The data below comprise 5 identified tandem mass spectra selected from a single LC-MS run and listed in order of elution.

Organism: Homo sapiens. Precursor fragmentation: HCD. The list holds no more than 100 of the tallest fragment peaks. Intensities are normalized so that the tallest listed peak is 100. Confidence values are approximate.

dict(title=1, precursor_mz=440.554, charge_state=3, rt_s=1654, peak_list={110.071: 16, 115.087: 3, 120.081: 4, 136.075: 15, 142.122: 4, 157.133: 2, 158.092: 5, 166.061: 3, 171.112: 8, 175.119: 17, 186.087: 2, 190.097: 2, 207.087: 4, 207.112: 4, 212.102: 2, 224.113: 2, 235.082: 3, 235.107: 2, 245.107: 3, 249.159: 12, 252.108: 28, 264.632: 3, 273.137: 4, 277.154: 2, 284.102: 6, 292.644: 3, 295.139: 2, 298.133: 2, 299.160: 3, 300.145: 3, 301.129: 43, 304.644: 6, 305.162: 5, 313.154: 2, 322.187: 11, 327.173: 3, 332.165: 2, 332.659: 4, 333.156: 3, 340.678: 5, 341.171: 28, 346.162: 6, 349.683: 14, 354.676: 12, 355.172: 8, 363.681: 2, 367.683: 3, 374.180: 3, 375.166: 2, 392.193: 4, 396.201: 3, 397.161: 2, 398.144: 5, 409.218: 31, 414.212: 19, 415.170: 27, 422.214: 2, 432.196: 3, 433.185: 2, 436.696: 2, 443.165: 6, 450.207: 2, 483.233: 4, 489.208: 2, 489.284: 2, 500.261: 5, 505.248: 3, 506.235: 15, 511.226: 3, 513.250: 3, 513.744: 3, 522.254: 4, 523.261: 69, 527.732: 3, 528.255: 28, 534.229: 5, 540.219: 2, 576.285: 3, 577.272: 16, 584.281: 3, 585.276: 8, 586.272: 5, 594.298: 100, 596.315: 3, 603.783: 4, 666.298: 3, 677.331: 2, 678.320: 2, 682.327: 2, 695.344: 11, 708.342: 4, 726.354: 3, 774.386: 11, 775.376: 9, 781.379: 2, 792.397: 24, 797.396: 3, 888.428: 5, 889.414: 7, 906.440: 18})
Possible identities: {"IYHNPTANSFR": 0.99}
Peak labels: 110.07 Imm-H; 120.08 Imm-F; 136.08 Imm-Y; 158.09 y(1)-NH3; 175.12 y(1); 186.09 internal AN; 207.11 internal SF-CO; 212.10 internal NP; 224.11 internal HN-CO; 235.11 internal SF; 249.16 a(2); 252.11 internal HN; 264.63 b(4)++; 277.15 b(2); 301.13 internal YH; 304.64 b(5)-NH3++; 305.16 y(2)-NH3; 313.15 b(5)++; 322.19 y(2); 354.68 b(6)-H2O++; 363.68 b(6)++; 392.19 y(3)-NH3; 396.20 b(3)-H2O; 409.22 y(3); 414.21 b(3); 415.17 internal YHN; 450.21 internal HNPT; 500.26 a(4); 505.25 y(4)-H2O; 506.24 y(4)-NH3; 511.23 b(4)-NH3; 513.25 y(9)-H2O++; 513.74 y(9)-NH3++; 522.25 y(9)++; 523.26 y(4); 528.26 b(4); 576.29 y(5)-H2O; 577.27 y(5)-NH3; 594.30 y(5); 603.78 y(10)++; 677.33 y(6)-H2O; 678.32 y(6)-NH3; 695.34 y(6); 708.34 b(6)-H2O; 726.35 b(6); 774.39 y(7)-H2O; 775.38 y(7)-NH3; 792.40 y(7); 797.40 b(7); 888.43 y(8)-H2O; 889.41 y(8)-NH3; 906.44 y(8)

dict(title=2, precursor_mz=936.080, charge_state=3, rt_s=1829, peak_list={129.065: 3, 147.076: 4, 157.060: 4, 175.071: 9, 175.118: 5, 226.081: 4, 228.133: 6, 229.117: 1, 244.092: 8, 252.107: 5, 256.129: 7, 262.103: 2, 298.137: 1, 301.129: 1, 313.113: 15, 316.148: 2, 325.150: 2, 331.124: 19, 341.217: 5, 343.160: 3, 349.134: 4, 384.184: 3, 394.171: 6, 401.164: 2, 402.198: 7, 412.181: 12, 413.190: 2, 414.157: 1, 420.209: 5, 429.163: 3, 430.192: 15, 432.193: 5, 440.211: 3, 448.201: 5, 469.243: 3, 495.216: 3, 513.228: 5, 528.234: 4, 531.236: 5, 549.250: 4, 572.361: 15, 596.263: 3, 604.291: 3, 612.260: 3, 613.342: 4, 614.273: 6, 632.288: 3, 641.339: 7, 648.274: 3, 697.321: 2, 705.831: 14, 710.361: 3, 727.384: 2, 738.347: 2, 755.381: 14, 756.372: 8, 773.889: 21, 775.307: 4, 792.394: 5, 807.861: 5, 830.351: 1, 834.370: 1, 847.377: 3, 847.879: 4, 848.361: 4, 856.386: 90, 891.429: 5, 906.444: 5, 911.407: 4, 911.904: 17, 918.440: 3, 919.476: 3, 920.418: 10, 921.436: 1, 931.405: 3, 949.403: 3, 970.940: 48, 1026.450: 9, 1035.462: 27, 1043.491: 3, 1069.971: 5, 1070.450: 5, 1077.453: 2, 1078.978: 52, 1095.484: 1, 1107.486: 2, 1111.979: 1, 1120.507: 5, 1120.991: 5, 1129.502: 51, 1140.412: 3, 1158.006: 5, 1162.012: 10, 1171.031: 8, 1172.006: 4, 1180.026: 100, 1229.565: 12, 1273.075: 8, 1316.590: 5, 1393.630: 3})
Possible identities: {"SSSSVTTSETQPC[+57.0215]TPSSSDYSDLQRV": 0.90}
Peak labels: 147.08 a(2); 157.06 b(2)-H2O; 175.07 b(2); 229.12 internal DL; 244.09 b(3)-H2O; 262.10 b(3); 331.12 b(4)-H2O; 349.13 b(4); 420.21 a(5); 430.19 b(5)-H2O; 448.20 b(5); 549.25 b(6); 632.29 b(7)-H2O; 807.86 y(14)++; 847.38 y(15)-H2O++; 847.88 y(15)-NH3++; 848.36 b(9)-H2O; 856.39 y(15)++; 911.41 y(16)-H2O++; 911.90 y(16)-NH3++; 920.42 y(16)++; 970.94 y(17)++; 1026.45 y(18)-H2O++; 1035.46 y(18)++; 1069.97 y(19)-H2O++; 1078.98 y(19)++; 1095.48 b(11); 1120.99 y(20)-NH3++; 1129.50 y(20)++; 1171.03 y(21)-H2O++; 1180.03 y(21)++; 1229.57 y(22)++; 1273.08 y(23)++; 1316.59 y(24)++

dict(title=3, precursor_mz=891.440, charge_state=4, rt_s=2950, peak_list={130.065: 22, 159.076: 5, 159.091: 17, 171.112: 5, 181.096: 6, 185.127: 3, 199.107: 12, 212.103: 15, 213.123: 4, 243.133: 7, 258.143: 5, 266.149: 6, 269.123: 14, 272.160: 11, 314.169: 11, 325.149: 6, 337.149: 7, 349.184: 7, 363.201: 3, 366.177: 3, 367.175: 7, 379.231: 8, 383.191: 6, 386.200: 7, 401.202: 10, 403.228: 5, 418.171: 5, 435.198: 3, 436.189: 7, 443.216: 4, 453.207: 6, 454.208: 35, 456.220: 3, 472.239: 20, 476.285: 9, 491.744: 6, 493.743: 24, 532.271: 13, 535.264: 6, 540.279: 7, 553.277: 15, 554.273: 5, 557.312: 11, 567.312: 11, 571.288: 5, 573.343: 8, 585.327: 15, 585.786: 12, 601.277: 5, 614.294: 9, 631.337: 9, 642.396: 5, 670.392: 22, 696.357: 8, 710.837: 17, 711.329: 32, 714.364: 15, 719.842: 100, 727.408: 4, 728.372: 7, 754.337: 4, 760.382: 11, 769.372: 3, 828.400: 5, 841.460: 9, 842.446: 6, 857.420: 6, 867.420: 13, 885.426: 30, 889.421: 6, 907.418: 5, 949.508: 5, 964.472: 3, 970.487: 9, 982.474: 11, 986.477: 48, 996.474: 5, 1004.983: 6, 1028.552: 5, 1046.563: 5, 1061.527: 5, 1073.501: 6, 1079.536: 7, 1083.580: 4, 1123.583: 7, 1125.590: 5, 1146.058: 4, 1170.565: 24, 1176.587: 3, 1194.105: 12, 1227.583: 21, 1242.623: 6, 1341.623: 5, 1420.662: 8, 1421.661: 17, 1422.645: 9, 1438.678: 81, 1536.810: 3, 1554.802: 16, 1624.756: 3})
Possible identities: {"SALEALEGGGPPPPPALPTWSVPNGPSPEEVEQQK": 0.90}
Peak labels: 159.08 b(2); 159.09 Imm-W; 171.11 internal PT-CO; 181.10 internal PT-H2O; 185.13 internal AL; 199.11 internal PT; 212.10 internal PN; 243.13 internal LE; 258.14 y(2)-NH3; 266.15 internal PPA; 269.12 internal PNG; 272.16 b(3); 314.17 internal ALE; 349.18 internal GPPP; 363.20 internal PPPA; 366.18 internal PNGP; 379.23 internal PPAL; 383.19 b(4)-H2O; 386.20 y(3)-NH3; 401.20 b(4); 403.23 y(3); 443.22 internal EALE; 453.21 internal PNGPS; 472.24 b(5); 476.29 internal PPPAL; 493.74 y(8)++; 532.27 y(4); 567.31 b(6)-H2O; 571.29 internal PTWSV; 585.33 b(6); 585.79 y(10)++; 614.29 y(11)++; 631.34 y(5); 696.36 b(7)-H2O; 710.84 y(13)-H2O++; 711.33 y(13)-NH3++; 714.36 b(7); 719.84 y(13)++; 760.38 y(6); 769.37 y(14)++; 828.40 b(9); 867.42 b(10)-H2O; 885.43 b(10); 889.42 y(7); 964.47 b(11)-H2O; 982.47 b(11); 986.48 y(8); 996.47 y(18)-NH3++; 1004.98 y(18)++; 1061.53 y(19)++; 1073.50 y(9); 1079.54 b(12); 1170.57 y(10); 1176.59 b(13); 1194.11 y(22)++; 1227.58 y(11); 1242.62 y(23)++; 1341.62 y(12); 1420.66 y(13)-H2O; 1421.66 y(13)-NH3; 1438.68 y(13); 1536.81 b(17)-H2O; 1554.80 b(17)

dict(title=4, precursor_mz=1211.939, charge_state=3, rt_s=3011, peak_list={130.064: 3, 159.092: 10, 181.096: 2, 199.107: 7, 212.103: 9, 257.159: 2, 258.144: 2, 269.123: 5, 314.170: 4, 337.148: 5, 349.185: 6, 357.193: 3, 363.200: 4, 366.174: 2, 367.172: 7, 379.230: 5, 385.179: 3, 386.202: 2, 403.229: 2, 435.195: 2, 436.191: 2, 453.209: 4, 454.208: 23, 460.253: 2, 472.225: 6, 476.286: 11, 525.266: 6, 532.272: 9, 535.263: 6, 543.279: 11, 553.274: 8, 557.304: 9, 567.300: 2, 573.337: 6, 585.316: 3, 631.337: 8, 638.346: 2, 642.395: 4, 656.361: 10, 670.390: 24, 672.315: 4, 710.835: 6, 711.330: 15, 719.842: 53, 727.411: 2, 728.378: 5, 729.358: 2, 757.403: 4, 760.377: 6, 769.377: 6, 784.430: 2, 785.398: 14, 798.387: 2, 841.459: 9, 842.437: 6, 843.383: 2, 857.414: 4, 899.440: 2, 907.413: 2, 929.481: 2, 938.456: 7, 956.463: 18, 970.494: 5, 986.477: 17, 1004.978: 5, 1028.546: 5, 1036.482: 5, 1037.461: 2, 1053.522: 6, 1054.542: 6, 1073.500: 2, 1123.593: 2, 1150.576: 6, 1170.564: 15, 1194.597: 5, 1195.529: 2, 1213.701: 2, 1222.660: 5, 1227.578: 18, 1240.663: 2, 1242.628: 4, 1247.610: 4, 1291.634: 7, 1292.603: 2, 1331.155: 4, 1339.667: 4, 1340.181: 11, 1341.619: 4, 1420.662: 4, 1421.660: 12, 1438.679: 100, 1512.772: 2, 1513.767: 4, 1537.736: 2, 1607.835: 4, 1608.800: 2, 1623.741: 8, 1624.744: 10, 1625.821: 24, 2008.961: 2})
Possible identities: {"ASALEALEGGGPPPPPALPTWSVPNGPSPEEVEQQK": 0.99}
Peak labels: 159.09 Imm-W; 181.10 internal PT-H2O; 199.11 internal PT; 212.10 b(3)-H2O; 257.16 y(2)-H2O; 258.14 y(2)-NH3; 269.12 internal PNG; 314.17 internal ALE; 349.19 internal GPPP; 363.20 internal PPPA; 366.17 internal PNGP; 379.23 internal PPAL; 386.20 y(3)-NH3; 403.23 y(3); 453.21 internal PNGPS; 460.25 internal PPPPA; 476.29 internal PPPAL; 525.27 b(6)-H2O; 532.27 y(4); 543.28 b(6); 557.30 internal PPPPPA; 573.34 internal PPPPAL; 631.34 y(5); 638.35 b(7)-H2O; 656.36 b(7); 710.84 y(13)-H2O++; 711.33 y(13)-NH3++; 719.84 y(13)++; 757.40 a(8); 760.38 y(6); 769.38 y(14)++; 785.40 b(8); 842.44 b(9); 899.44 b(10); 938.46 b(11)-H2O; 956.46 b(11); 986.48 y(8); 1004.98 y(18)++; 1053.52 b(12); 1073.50 y(9); 1150.58 b(13); 1170.56 y(10); 1227.58 y(11); 1242.63 y(23)++; 1247.61 b(14); 1331.16 y(25)-NH3++; 1339.67 y(25)++; 1340.18 y(25)++ M+1; 1341.62 y(12); 1420.66 y(13)-H2O; 1421.66 y(13)-NH3; 1438.68 y(13); 1512.77 b(17); 1537.74 y(14); 1607.84 b(18)-H2O; 2008.96 y(18)

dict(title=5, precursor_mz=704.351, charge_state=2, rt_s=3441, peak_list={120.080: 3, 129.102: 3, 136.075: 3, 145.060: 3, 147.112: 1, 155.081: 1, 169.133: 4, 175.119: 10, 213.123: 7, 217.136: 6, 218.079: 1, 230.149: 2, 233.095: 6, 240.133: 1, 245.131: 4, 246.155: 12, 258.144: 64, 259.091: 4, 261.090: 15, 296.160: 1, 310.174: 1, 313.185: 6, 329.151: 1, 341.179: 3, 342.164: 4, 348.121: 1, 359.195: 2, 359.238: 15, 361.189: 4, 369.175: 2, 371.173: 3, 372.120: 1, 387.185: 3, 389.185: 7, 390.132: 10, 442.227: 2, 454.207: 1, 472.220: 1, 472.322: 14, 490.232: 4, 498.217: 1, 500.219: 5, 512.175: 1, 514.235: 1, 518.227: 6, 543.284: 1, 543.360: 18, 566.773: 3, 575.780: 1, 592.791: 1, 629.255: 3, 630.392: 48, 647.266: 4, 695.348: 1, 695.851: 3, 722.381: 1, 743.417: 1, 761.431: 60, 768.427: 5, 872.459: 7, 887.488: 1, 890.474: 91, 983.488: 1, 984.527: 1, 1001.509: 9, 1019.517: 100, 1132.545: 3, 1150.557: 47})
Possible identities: {"SGLMEEMSALLAR": 0.99}
Peak labels: 145.06 b(2); 175.12 y(1); 217.14 internal LM-CO; 230.15 a(3); 233.10 internal ME-CO; 240.13 b(3)-H2O; 245.13 internal LM; 246.16 y(2); 258.14 b(3); 259.09 internal EE; 261.09 internal ME; 348.12 internal EMS; 359.24 y(3); 361.19 a(4); 371.17 b(4)-H2O; 372.12 internal MEE-H2O; 389.19 b(4); 390.13 internal MEE; 472.32 y(4); 490.23 a(5); 500.22 b(5)-H2O; 518.23 b(5); 543.36 y(5); 566.77 y(10)-H2O++; 575.78 y(10)++; 629.26 b(6)-H2O; 630.39 y(6); 647.27 b(6); 695.35 p-H2O++; 743.42 y(7)-H2O; 761.43 y(7); 872.46 y(8)-H2O; 890.47 y(8); 1001.51 y(9)-H2O; 1019.52 y(9); 1132.55 y(10)-H2O; 1150.56 y(10)